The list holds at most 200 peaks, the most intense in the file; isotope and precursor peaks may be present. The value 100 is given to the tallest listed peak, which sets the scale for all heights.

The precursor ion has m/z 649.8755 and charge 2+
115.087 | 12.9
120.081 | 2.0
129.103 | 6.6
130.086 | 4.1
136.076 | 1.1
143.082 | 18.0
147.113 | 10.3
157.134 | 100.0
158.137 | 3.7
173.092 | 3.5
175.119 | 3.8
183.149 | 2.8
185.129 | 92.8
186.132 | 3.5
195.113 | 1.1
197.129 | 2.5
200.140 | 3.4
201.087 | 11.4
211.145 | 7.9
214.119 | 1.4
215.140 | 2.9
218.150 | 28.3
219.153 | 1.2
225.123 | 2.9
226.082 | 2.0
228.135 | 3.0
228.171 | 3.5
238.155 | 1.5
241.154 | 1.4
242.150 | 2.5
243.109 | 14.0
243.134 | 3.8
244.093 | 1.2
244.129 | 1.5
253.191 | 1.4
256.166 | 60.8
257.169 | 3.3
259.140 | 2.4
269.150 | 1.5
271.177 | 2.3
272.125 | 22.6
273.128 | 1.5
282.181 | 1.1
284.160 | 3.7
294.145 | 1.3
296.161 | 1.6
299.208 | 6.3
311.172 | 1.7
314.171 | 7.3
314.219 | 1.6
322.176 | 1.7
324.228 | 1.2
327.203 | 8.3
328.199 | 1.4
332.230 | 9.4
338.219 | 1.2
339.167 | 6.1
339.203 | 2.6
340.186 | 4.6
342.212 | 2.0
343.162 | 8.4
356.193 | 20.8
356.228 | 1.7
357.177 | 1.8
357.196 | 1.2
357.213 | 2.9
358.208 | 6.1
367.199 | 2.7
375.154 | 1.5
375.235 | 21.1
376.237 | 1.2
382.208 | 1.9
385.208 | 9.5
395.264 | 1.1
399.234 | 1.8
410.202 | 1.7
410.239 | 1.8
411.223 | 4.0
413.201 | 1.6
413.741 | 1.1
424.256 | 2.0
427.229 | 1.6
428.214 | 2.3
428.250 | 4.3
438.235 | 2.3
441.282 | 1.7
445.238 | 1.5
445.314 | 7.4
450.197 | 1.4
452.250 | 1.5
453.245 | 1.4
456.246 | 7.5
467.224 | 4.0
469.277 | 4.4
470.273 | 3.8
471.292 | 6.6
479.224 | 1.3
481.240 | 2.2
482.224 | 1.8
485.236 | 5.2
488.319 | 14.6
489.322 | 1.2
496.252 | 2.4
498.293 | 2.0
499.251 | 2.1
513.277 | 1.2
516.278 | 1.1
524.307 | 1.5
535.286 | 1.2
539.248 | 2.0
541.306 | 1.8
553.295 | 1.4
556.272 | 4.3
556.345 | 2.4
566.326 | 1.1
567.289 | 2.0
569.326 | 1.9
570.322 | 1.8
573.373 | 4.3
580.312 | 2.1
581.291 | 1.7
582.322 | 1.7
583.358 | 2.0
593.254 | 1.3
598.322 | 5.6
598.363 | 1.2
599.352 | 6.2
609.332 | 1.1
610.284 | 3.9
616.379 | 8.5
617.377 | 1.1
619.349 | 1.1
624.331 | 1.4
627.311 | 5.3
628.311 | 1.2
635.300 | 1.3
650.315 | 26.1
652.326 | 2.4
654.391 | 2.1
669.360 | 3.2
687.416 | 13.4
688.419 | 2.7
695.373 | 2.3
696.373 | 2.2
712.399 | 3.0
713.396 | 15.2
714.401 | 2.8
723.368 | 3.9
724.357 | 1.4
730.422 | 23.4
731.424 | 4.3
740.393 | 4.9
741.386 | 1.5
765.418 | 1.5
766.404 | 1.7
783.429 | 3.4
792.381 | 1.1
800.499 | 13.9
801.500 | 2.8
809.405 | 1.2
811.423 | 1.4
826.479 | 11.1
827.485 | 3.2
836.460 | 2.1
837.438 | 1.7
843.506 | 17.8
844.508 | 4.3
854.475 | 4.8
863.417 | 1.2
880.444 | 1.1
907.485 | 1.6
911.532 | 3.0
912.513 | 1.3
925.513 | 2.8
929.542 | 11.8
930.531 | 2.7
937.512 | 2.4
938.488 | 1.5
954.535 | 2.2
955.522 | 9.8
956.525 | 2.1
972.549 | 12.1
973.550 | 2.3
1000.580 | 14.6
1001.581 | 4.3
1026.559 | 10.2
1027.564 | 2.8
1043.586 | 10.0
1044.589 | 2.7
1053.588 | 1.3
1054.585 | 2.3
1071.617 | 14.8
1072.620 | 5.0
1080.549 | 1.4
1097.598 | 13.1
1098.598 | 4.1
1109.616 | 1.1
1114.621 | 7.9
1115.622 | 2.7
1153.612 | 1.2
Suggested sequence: ALAAELNQLR[Deamidated]AK 0.98
Formula: C56H99N17O18 | Theoretical neutral mass: 1297.7354 Da | Mass error: +0.8 ppm | Protein match: Glial fibrillary acidic protein (GFAP, P14136) | Protein positions: 96-107 | Stretches of unproven order: A1-L2
Peak annotations:
mz,ion
115.087,internal-AA-28
129.103,y1-18
130.086,y1-17
143.082,internal-AA
147.113,y1
157.134,a2
158.137,a2 iso1
173.092,internal-AE-28
185.129,b2
186.132,b2 iso1
200.140,y2-18
201.087,internal-AE
215.140,internal-EL-28
218.150,y2
219.153,y2 iso1
225.123,internal-EL-18
228.135,internal-LN
228.171,a3
238.155,b3-18
242.150,internal-QL
243.109,internal-NQ
243.134,internal-EL
256.166,b3
257.169,b3 iso1
271.177,internal-LR[Deamidated]
272.125,internal-AAE
273.128,internal-AAE iso1
296.161,internal-AEL-18
299.208,a4
314.171,internal-AEL
327.203,b4
339.167,internal-ELN-18
342.212,internal-LR[Deamidated]A
356.193,internal-LNQ
357.177,internal-ELN
357.196,internal-LNQ iso1
358.208,y3-17
375.235,y3
376.237,y3 iso1
385.208,internal-LAAE
399.234,internal-QLR[Deamidated]
413.741,y7-17^2
428.214,internal-AELN
428.250,a5
438.235,b5-18
456.246,b5
469.277,internal-LNQL
470.273,internal-QLR[Deamidated]A
471.292,y4-17
485.236,internal-ELNQ
488.319,y4
489.322,y4 iso1
513.277,internal-NQLR[Deamidated]
541.306,b10^2
569.326,b6
599.352,y5-17
616.379,y5
617.377,y5 iso1
713.396,y6-17
714.401,y6-17 iso1
730.422,y6
731.424,y6 iso1
826.479,y7-17
827.485,y7-17 iso1
843.506,y7
844.508,y7 iso1
907.485,b9-17
954.535,y8-18
955.522,y8-17
956.525,y8-17 iso1
972.549,y8
973.550,y8 iso1
1026.559,y9-17
1027.564,y9-17 iso1
1043.586,y9
1044.589,y9 iso1
1097.598,y10-17
1098.598,y10-17 iso1
1114.621,y10
1115.622,y10 iso1

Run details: Taxon: Homo sapiens. Sample details: clinical group: histologically normal; time: adult; material: spinal cord; extract: SDS-PAGE gel protein fractionation; method: gel fractionation, LTQ Orbitrap Elite; fraction: 16. Peptides were produced with trypsin as the protease. The fragments were produced by HCD.